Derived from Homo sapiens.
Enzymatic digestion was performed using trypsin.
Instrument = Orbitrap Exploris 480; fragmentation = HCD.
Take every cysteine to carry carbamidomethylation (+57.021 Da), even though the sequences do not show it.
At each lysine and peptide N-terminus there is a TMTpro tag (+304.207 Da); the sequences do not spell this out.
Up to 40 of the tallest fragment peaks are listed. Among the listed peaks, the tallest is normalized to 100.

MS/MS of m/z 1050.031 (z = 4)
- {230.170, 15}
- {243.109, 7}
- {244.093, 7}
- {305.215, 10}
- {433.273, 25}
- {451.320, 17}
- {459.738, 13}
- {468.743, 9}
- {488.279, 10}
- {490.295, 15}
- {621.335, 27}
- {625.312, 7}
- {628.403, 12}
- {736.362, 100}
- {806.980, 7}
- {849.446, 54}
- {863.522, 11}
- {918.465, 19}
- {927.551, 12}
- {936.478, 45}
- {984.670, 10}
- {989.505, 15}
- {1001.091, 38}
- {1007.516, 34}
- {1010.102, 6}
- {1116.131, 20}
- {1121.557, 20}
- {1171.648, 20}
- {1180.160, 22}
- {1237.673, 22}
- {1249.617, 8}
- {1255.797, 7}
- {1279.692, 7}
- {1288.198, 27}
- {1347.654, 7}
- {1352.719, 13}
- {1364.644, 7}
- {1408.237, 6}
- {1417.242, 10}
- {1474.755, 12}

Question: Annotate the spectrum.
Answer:
451.32,y1
984.67,y3
1255.80,y5
628.40,y5²⁺
806.98,y8²⁺
863.52,y9²⁺
927.55,y10²⁺
1001.09,y11²⁺
1116.13,y13²⁺
1180.16,y14²⁺
1237.67,y15²⁺
1288.20,y16²⁺
1352.72,y17²⁺
1417.24,y18²⁺
1474.76,y19²⁺
433.27,b1
490.30,b2
621.34,b3
736.36,b4
849.45,b5
936.48,b6
1007.52,b7
1121.56,b8
1249.62,b9
1364.64,b10
1171.65,y14-NH3²⁺
1279.69,y16-NH3²⁺
1408.24,y18-H2O²⁺
918.47,b6-H2O
989.51,b7-H2O
243.11,int. NQ
244.09,int. QD
305.22,intact tag

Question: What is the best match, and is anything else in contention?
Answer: QGMDLSANQDEETDQETFQLEIDRDTKK [99%]